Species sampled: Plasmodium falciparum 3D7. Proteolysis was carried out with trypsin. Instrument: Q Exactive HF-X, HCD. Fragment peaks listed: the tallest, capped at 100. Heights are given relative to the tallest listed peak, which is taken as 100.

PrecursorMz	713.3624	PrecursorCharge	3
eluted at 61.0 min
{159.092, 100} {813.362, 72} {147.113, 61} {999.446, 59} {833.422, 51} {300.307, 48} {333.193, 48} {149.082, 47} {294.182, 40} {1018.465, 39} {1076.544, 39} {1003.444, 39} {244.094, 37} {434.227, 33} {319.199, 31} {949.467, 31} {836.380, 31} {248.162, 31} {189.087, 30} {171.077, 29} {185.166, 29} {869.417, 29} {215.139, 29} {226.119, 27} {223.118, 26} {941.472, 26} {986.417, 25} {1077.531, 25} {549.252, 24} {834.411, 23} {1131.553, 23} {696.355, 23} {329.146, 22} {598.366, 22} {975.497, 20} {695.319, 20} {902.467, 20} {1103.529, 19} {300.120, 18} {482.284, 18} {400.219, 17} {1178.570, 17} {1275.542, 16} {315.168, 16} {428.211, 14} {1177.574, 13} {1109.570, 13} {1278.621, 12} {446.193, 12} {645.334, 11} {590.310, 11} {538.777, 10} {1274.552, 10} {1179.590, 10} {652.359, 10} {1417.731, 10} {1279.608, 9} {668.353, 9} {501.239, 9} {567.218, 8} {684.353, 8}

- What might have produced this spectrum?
  STEQFKDLIDKDGNTLWK (99%)

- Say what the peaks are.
  y1+ = 147.113, Imm-W = 159.092, b2-H2O+ = 171.077, b2+ = 189.087, b3-H2O+ = 300.120, y2+ = 333.193, b4+ = 446.193, y9++ = 538.777, y17+++ = 684.353, y7+ = 833.422, b7+ = 836.380, y15-NH3++ = 902.467, b8+ = 949.467, y16++ = 975.497, y9+ = 1076.544, b10+ = 1177.574, b10+ 13C = 1178.570, y12+ = 1417.731